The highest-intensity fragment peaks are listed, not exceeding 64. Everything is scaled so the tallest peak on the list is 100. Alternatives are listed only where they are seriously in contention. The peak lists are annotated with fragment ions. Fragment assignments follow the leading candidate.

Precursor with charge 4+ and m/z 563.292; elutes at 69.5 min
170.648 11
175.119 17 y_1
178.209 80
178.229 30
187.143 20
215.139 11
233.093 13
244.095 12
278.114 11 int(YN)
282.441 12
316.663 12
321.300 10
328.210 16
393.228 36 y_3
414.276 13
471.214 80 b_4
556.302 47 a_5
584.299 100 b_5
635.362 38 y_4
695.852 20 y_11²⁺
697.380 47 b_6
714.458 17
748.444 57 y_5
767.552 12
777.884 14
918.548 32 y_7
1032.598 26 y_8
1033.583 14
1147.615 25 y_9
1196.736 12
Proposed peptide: RGPC[Carbamidomethyl]IIYNEDNGIIK[GG]AFR
Est. probability: 99%
PTMs: carbamidomethylation on C4 and a diglycine remnant of ubiquitin on K15; Chemical formula: C98H156N30O29S; Calculated mass: 2249.1375 Da; Share of listed intensity explained: 64%; Backbone bonds with an ion: 11 of 17; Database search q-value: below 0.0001; Taxon: Homo sapiens; Precursor neutral mass: 2249.139 Da; Stretches of unproven order: R1-C4, N8-E9, G12-I13, A16-F17

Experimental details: This sample is of Homo sapiens origin. Proteins were digested with trypsin. How were the spectra acquired? On Orbitrap Fusion Lumos, using HCD.